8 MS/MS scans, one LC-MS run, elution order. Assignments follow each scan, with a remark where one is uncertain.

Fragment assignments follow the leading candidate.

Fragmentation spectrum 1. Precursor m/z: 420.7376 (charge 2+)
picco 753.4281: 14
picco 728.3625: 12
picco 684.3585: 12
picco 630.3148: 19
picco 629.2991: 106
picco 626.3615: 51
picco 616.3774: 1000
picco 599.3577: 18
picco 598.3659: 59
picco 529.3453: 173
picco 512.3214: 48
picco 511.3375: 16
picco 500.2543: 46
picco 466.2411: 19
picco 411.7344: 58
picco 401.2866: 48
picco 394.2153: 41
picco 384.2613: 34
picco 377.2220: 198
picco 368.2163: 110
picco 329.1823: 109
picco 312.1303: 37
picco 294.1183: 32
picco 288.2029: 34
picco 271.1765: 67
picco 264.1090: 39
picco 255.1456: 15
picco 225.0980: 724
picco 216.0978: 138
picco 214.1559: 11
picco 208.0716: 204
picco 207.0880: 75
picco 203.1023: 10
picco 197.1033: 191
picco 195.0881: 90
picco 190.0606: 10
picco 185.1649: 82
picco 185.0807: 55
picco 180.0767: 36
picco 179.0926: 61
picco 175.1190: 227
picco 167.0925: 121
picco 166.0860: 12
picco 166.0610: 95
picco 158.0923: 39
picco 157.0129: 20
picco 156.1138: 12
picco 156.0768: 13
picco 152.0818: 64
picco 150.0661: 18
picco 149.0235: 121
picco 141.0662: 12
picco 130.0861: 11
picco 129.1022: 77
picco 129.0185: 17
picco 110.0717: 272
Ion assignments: imm(H) 110.0717 | y1-NH3 158.0923 | y1 175.1190 | a2 197.1033 | b2-H2O 207.0880 | internal-SQ 216.0978 | b2 225.0980 | y2-NH3 271.1765 | y2 288.2029 | b3-H2O 294.1183 | b3 312.1303 | internal-SQI 329.1823 | y6-H2O^2+ 368.2163 | y6^2+ 377.2220 | y3-NH3 384.2613 | y3 401.2866 | parent-H2O^2+ 411.7344 | internal-HSQI 466.2411 | y4-H2O 511.3375 | y4-NH3 512.3214 | y4 529.3453 | y5-H2O 598.3659 | y5 616.3774
Match: SHSQIIR (prob. 95%)
Modifications: none
Backbone bonds with an ion: 6 of 6
Observed mass: 839.461 Da

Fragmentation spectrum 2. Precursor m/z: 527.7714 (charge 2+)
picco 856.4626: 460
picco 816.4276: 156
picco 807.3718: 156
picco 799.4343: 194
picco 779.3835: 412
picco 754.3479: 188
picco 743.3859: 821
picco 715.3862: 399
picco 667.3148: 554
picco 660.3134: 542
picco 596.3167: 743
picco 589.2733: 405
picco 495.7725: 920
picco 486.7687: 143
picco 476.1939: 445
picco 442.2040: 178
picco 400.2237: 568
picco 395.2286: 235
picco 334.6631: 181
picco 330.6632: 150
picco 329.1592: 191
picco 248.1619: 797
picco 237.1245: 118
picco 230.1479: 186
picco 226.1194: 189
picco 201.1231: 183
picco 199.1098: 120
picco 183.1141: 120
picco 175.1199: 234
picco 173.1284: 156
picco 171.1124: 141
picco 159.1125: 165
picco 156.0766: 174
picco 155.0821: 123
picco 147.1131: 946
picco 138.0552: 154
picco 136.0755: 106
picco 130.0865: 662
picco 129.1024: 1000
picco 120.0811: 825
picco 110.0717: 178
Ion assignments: imm(F) 120.0811 | y1-H2O 129.1024 | y1-NH3 130.0865 | y1 147.1131 | y2-H2O 230.1479 | y2 248.1619 | b3 329.1592 | b6^2+ 330.6632 | y3 395.2286 | b4 476.1939 | parent-CH4SO^2+ 495.7725 | b5 589.2733 | b6-CH4SO 596.3167 | b6 660.3134 | b7-CH4SO 743.3859 | a7 779.3835 | b7 807.3718
Match: RGDM[Oxidation]IAFTK (prob. 90%)
Modifications: oxidation on M4
Backbone bonds with an ion: 6 of 8
Observed mass: 1053.528 Da

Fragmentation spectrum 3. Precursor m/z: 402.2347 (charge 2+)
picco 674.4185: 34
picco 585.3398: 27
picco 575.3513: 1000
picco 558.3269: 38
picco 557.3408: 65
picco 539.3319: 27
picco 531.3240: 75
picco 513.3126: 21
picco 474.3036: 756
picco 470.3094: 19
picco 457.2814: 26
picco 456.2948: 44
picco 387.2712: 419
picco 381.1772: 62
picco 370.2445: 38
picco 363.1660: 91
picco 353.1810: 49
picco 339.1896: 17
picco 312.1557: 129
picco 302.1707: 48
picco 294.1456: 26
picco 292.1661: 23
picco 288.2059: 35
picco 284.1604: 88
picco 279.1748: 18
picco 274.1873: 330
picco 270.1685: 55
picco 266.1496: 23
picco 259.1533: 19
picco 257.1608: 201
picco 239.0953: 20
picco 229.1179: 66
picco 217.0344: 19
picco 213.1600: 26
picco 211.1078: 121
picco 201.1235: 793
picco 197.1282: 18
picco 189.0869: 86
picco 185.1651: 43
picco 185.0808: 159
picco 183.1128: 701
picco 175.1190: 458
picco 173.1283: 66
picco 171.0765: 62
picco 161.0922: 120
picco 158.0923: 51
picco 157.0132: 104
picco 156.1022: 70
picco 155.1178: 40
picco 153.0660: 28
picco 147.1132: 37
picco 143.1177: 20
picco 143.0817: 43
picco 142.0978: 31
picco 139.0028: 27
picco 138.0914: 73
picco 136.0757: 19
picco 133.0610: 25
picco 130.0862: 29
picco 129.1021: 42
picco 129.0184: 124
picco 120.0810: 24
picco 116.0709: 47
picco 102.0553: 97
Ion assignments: a1 102.0553 | y1-NH3 158.0923 | internal-TS-CO 161.0922 | internal-TS-H2O 171.0765 | y1 175.1190 | internal-LV-CO 185.1651 | internal-TS 189.0869 | a2 201.1235 | b2-H2O 211.1078 | internal-LV 213.1600 | b2 229.1179 | y2-NH3 257.1608 | y2 274.1873 | y5-H2O^2+ 279.1748 | a3 302.1707 | b3-H2O 312.1557 | y3-NH3 370.2445 | y3 387.2712 | y4-H2O 456.2948 | y4-NH3 457.2814 | y4 474.3036 | y5-H2O 557.3408 | y5-NH3 558.3269 | y5 575.3513 | y6 674.4185
Match: EVTSLVR (prob. 95%)
Modifications: none
Backbone bonds with an ion: 6 of 6
Observed mass: 802.455 Da

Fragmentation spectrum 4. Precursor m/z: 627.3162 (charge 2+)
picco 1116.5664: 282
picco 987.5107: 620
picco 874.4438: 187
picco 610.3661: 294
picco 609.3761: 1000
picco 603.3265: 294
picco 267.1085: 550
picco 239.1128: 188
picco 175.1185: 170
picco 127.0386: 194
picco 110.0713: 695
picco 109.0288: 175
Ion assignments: imm(H) 110.0713 | y1 175.1185 | a2 239.1128 | b2 267.1085 | y4 603.3265 | y7 874.4438 | y8 987.5107 | y9 1116.5664
Match: HELGVDEIWR (prob. 95%)
Modifications: none
Backbone bonds with an ion: 5 of 9
Observed mass: 1252.618 Da

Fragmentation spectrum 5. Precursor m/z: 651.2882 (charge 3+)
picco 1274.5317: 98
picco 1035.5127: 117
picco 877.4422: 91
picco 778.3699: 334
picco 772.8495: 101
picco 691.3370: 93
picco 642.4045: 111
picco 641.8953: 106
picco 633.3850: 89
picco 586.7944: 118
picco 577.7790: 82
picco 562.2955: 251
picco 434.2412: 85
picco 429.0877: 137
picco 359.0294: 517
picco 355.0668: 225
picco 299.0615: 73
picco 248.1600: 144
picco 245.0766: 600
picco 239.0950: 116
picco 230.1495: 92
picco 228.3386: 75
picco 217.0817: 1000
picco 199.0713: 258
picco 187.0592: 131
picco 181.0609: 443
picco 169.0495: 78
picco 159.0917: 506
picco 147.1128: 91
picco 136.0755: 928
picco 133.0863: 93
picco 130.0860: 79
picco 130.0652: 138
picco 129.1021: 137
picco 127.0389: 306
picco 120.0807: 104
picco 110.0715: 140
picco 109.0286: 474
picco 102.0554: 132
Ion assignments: imm(E) 102.0554 | imm(H) 110.0715 | y1-H2O 129.1021 | y1-NH3 130.0860 | imm(Y) 136.0755 | y1 147.1128 | imm(W) 159.0917 | a2 217.0817 | y2-H2O 230.1495 | b2 245.0766 | y2 248.1600 | y3 434.2412 | y5 562.2955 | y11-H2O^2+ 577.7790 | y11^2+ 586.7944 | y6 691.3370 | y14^2+ 772.8495 | y7 778.3699 | y8 877.4422 | y10 1035.5127
Match: DEYGWEHSAVSEGAWTK (prob. 99%)
Modifications: none
Backbone bonds with an ion: 11 of 16
Observed mass: 1950.843 Da

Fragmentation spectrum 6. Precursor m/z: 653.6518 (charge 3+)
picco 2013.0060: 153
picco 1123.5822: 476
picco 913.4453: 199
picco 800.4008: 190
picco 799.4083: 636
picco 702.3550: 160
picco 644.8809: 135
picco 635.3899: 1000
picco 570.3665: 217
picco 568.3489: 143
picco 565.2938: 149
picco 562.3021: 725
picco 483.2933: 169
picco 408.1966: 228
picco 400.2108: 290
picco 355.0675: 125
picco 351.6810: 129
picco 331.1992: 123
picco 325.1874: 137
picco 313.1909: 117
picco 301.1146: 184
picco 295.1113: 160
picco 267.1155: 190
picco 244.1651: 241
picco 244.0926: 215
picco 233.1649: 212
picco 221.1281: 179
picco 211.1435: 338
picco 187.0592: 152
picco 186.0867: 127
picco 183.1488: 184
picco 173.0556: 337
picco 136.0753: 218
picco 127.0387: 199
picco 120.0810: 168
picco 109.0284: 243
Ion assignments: imm(F) 120.0810 | imm(Y) 136.0753 | b2 173.0556 | internal-IP-CO 183.1488 | internal-GQ 186.0867 | internal-IP 211.1435 | b3 244.0926 | y2 244.1651 | internal-M[Oxidation]F-CO 267.1155 | internal-M[Oxidation]F 295.1113 | b4 301.1146 | y3-H2O 313.1909 | internal-PLN 325.1874 | y3 331.1992 | y6^2+ 351.6810 | y7^2+ 400.2108 | internal-M[Oxidation]FI 408.1966 | y10^2+ 562.3021 | y5 565.2938 | y6 702.3550 | y7 799.4083 | y8 913.4453 | y10 1123.5822
Match: DGAGQM[Oxidation]FIPLNPHAYSPK (prob. 99%)
Modifications: oxidation on M6
Backbone bonds with an ion: 10 of 17
Observed mass: 1957.934 Da

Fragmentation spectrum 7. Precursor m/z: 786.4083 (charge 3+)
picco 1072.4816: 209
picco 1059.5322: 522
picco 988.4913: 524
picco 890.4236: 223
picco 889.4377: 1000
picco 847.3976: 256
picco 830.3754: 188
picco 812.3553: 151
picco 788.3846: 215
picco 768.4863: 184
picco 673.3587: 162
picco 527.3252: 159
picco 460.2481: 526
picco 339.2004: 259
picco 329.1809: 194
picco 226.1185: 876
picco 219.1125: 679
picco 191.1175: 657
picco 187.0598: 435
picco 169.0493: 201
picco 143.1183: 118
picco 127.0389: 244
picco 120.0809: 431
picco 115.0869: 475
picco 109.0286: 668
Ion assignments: imm(F) 120.0809 | a2 191.1175 | b2 219.1125 | internal-PQ 226.1185 | y3-NH3 329.1809 | internal-PQL 339.2004 | y4 460.2481 | y6 673.3587 | y7 788.3846 | b8-NH3 830.3754 | b8 847.3976 | y8 889.4377 | y9 988.4913 | y10 1059.5322 | b10 1072.4816
Match: AFANDLTNPQLIAVTDNVNQAK (prob. 45%); or AFANDLTNPQLLAVTDNVNQAK (prob. 45%)
Leucine and isoleucine cannot be told apart here.
Observed mass: 2356.203 Da

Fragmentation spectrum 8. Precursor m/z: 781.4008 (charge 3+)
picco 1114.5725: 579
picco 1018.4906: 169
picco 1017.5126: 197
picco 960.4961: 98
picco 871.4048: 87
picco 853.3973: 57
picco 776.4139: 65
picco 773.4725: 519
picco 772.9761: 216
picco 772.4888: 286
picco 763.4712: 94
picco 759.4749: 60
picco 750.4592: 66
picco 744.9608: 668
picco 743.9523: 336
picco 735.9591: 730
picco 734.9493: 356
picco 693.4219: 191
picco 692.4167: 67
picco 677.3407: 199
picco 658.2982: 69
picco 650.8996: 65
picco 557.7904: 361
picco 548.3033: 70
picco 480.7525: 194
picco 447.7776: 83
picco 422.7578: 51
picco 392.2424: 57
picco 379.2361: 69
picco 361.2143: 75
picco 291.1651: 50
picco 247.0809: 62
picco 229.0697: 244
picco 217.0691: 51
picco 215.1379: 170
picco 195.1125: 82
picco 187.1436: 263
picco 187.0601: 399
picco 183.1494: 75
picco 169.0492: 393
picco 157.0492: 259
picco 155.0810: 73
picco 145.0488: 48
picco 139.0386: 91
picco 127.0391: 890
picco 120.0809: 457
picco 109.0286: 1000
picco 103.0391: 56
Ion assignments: imm(F) 120.0809 | a2 187.1436 | b2 215.1379 | y3 291.1651 | y10^2+ 480.7525 | y6 548.3033 | y12^2+ 557.7904 | b6 658.2982 | y7 677.3407 | y8 776.4139 | b8-H2O 853.3973 | b8 871.4048 | y10 960.4961 | y11 1017.5126 | b9 1018.4906 | y12 1114.5725
Match: TIEGQEVNFPLPGPSVEGSLSGK (prob. 99%)
Modifications: none
Backbone bonds with an ion: 11 of 22
Observed mass: 2341.181 Da

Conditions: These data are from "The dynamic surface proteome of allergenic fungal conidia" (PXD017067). The study profiles surface-exposed and secreted proteins of allergenic fungal conidia by trypsin shaving, comparing the Aspergillus fumigatus surface proteome across growth temperatures and germination stages, and extends the comparison to Alternaria alternata, Penicillium rubens and Cladosporium herbarum. Proteins were proteolysed with trypsin. MS used: Q Exactive.